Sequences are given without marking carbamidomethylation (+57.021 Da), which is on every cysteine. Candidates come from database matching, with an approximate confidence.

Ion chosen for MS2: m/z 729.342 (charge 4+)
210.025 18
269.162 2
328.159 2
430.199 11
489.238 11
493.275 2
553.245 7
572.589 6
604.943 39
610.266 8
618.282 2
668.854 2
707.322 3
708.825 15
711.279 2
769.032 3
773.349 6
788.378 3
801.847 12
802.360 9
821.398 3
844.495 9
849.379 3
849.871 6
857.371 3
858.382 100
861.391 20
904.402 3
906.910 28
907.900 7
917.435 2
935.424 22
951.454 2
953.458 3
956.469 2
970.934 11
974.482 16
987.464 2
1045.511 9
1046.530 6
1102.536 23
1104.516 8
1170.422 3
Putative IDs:
1. GPP(ox)GPMGPPGLAGPP(ox)GESGREGAP(ox)GAEGSP(ox)GR (0.30)
2. another sequence or form (0.70)
Precursor neutral mass: 2913.339 Da
Identified fragments: 858.382 (y18²⁺), 604.943 (y19³⁺), 906.910 (y19²⁺), 1102.536 (b13), 935.424 (y20²⁺), 861.391 (b10), 974.482 (b11), 708.825 (y15²⁺), 970.934 (y21²⁺), 430.199 (y9²⁺), 489.238 (y5), 1045.511 (b12), 1104.516 (y24²⁺), 610.266 (b7), 553.245 (b6), 572.589 (y18³⁺), 773.349 (y16²⁺), 849.871 (y18-NH3²⁺), 707.322 (b8), 769.032 (y25³⁺), 849.379 (y18-H2O²⁺), 618.282 (y6), 956.469 (b11-H2O), 493.275 (int PPGLAG), 328.159 (y3-NH3)

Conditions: The analysed material came from Homo sapiens. Recorded for this sample: material: aortic valve leaflet; extract: 4 M guanidine hydrochloride extract (core matrisome), deglycosylated. Digestion of the proteins employed trypsin. How were the spectra acquired? On Q Exactive HF, using HCD.